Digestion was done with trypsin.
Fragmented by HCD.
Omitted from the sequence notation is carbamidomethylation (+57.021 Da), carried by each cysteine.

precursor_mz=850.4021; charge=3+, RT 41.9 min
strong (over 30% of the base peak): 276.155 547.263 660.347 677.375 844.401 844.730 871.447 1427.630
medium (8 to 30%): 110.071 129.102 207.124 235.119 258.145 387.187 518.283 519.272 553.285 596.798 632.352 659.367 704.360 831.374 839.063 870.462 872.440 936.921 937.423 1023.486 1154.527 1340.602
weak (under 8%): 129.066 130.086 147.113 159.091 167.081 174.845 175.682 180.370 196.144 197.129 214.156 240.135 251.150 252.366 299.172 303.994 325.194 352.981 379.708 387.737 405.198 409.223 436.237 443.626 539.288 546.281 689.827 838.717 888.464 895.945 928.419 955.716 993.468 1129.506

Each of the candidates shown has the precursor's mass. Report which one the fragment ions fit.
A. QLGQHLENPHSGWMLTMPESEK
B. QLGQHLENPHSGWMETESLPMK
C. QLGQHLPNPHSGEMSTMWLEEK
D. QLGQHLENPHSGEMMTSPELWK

Option C.

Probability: 99%
Peaks accounted for:
110.071 imm. H
129.102 y1-H2O
130.086 y1-NH3
147.113 y1
159.091 imm. W
207.124 internal PH-CO
214.156 a2
235.119 internal PH
251.150 internal HL
258.145 y2-H2O
276.155 y2
299.172 b3
387.187 y3-H2O
405.198 y3
409.223 b4-H2O
518.283 y4
546.281 b5-H2O
547.263 b5-NH3
553.285 b10-NH3++
596.798 b11-NH3++
659.367 b6-H2O
660.347 b6-NH3
677.375 b6
689.827 b13-NH3++
704.360 y5
831.374 y14++
844.401 p-H2O+++
844.730 p-NH3+++
870.462 b8-H2O
871.447 b8-NH3
888.464 b8
928.419 y16-NH3++
936.921 y16++
937.423 y16++ isotope
993.468 y17++
1023.486 y8
1154.527 y9
1340.602 y11
1427.630 y12